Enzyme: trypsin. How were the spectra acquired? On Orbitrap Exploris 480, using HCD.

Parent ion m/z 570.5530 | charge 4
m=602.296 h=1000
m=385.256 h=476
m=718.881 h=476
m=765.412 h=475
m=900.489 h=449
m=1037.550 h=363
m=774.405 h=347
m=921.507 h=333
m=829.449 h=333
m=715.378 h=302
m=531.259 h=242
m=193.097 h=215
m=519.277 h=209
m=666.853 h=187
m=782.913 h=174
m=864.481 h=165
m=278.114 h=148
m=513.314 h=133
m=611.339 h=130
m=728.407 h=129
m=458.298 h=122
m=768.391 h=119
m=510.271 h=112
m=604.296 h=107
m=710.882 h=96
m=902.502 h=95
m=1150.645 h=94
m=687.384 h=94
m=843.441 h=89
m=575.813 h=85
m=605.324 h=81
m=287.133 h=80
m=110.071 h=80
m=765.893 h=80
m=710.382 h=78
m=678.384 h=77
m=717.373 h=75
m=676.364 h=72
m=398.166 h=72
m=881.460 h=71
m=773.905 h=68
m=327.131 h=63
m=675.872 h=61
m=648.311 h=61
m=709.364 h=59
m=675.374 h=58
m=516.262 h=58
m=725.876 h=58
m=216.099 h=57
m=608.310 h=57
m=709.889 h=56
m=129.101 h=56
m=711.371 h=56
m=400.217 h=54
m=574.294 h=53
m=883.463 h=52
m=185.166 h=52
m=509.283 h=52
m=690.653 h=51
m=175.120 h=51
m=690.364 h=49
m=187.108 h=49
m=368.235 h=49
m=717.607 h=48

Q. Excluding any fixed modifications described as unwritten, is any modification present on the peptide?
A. No modifications to list.

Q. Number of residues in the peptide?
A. A total of 21 residues.

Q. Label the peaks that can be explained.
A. 175.120 = y1 | 385.256 = y3 | 513.314 = y4 | 728.407 = y6 | 829.449 = y7 | 900.489 = y8 | 1037.550 = y9 | 519.277 = y9²⁺ | 1150.645 = y10 | 575.813 = y10²⁺ | 611.339 = y11²⁺ | 675.374 = y12²⁺ | 718.881 = y13²⁺ | 782.913 = y14²⁺ | 531.259 = b5 | 602.296 = b6 | 715.378 = b7 | 843.441 = b8 | 690.364 = b13²⁺ | 725.876 = b14²⁺ | 711.371 = y6-NH3 | 883.463 = y8-NH3 | 510.271 = y9-H2O²⁺ | 666.853 = y12-NH3²⁺ | 773.905 = y14-H2O²⁺ | 774.405 = y14-NH3²⁺ | 193.097 = b4-NH3²⁺ | 717.373 = b14-NH3²⁺ | 687.384 = a7 | 216.099 = int. QS | 287.133 = int. SQA | 400.217 = int. ALQS | 110.071 = Imm-H | 675.872 = y12²⁺ 13C

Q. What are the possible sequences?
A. KAAMEALQSQALHATSQQPLR
Probability correct: 0.99

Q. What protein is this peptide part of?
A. Septin-8 (Septin8, B0BNF1), residues 402 to 422.